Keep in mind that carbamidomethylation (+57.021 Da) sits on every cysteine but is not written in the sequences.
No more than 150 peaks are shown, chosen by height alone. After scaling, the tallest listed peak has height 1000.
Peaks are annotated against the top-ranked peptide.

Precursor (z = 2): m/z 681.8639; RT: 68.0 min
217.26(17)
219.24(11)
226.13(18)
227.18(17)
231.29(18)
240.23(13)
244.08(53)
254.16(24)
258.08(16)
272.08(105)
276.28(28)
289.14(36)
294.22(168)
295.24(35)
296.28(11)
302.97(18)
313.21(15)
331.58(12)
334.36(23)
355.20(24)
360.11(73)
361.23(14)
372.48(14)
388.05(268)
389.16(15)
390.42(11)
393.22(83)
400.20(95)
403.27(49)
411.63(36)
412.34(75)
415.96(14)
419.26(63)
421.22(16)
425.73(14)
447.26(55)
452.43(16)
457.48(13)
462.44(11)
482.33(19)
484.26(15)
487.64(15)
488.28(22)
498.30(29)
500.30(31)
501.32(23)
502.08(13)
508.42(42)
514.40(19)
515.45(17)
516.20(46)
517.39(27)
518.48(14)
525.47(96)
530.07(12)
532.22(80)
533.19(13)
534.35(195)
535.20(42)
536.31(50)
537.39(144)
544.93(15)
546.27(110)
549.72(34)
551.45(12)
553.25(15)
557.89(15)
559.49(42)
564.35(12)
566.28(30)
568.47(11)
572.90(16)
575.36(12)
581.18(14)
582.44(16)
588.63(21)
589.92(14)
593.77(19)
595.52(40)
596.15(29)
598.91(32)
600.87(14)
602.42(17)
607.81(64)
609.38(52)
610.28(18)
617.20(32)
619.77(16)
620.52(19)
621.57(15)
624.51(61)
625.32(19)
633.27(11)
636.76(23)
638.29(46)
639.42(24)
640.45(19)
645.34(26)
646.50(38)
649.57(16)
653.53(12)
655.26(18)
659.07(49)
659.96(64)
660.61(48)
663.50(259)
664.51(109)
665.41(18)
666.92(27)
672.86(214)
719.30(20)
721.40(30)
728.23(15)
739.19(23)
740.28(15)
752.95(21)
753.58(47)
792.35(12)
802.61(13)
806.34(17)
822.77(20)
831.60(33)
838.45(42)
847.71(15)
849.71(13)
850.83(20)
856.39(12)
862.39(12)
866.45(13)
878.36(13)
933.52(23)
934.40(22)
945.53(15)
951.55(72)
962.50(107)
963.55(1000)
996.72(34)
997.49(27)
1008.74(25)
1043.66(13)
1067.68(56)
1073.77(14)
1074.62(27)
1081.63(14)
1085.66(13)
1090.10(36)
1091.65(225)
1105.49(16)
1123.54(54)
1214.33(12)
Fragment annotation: y3 at 355.20; y4 at 412.34; y5 at 525.47; y7 at 753.58; y9 at 963.55; y10 at 1091.65; y10++ at 546.27; b3 at 272.08; b4 at 400.20; b8 at 838.45; b9 at 951.55; b10 at 1008.74; b11 at 1123.54; y10-NH3 at 1074.62; y10-H2O++ at 537.39; b3-H2O at 254.16; b7-H2O at 721.40; b9-H2O at 933.52; a3 at 244.08; p-H2O++ at 672.86
Call: DGVQPLEVLGDSK[Label:13C(6)]
Reliability: secure
Modifications: a heavy SILAC label on K13
Chemical formula: C52[13C]6H97N15O22
Calculated mass: 1361.7134 Da
Error: -0.1 ppm
Explained intensity: 37%
Cleavages seen: 7 of 12
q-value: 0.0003
Protein's organism: Mus musculus

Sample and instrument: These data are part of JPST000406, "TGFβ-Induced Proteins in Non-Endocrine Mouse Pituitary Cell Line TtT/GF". The specimen is from Mus musculus. Experimental condition: strain: TtT/GF; material: cultured cells; silac mix: vehicle (light) and SB431542 TGFβ receptor I inhibitor (heavy); fraction: fraction 1. The protease used was trypsin. MS instrument: LTQ Orbitrap. Expect fragment mass errors of up to 0.5 m/z.